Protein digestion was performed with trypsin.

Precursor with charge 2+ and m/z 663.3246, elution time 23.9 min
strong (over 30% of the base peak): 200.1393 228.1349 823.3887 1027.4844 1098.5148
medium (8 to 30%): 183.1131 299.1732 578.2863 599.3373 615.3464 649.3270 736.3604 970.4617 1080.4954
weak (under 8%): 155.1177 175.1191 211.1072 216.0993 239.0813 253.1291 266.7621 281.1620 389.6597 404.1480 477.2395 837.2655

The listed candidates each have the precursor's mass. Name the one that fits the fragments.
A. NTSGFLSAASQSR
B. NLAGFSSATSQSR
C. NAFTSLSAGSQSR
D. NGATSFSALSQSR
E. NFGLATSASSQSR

B

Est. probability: 99%
Peak assignments: 1098.5148 -> y11 | 1027.4844 -> y10 | 823.3887 -> y8 | 200.1393 -> a2 | 228.1349 -> b2 | 970.4617 -> y9 | 736.3604 -> y7 | 649.3270 -> y6 | 578.2863 -> y5 | 299.1732 -> b3 | 1080.4954 -> y11-H2O | 477.2395 -> y4 | 211.1072 -> b2-NH3 | 281.1620 -> b3-H2O | 175.1191 -> y1 | 216.0993 -> internal-SQ